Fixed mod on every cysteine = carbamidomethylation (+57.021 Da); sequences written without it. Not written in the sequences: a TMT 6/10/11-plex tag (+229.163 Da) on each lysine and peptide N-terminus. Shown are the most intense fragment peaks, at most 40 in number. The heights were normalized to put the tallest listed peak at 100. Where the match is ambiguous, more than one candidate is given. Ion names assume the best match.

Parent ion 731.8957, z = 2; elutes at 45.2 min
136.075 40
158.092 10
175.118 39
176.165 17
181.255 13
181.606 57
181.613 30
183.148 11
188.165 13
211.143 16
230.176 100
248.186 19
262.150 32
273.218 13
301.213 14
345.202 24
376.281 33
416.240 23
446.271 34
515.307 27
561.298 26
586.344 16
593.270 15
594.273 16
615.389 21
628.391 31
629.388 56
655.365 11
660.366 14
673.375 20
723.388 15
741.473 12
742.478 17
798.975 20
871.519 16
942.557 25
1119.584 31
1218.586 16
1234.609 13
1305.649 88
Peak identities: 175.118 y1; 262.150 y2; 628.391 b4; 515.307 b3; 345.202 b1; 416.240 b2; 593.270 y5; 723.388 precursor-NH3^2; 741.473 b5; 158.092 y1-NH3
First choice: DAVLIEAMESR
ID confidence: 0.99
PTMs: only the fixed ones | Monoisotopic mass: 1461.7700 Da | Error: +4.7 ppm | Bonds covered: 8 of 10 | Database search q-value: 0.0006 | Protein: Protein YdcF (ydcF, P34209) | Residues: 253-263 | Organism: Escherichia coli | Precursor neutral mass: 1461.777 Da | Residues whose order the peaks leave open: A7-E9

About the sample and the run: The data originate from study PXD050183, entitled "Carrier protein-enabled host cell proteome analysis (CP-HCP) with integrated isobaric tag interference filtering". Organism of origin: Escherichia coli. DH5-alpha E. coli grown in LB, lysed, trypsin-digested, TMT-labelled and multiplexed with varying carrier proteome and BSA; analysed on Orbitrap Fusion by data-dependent MS2 or SPS-MS3 with real-time search. Experimental condition: strain: DH5-alpha; material: cell lysate digest; medium: LB broth. Cleaved with trypsin. Peptides were fragmented with HCD and the spectra were recorded on Orbitrap Fusion.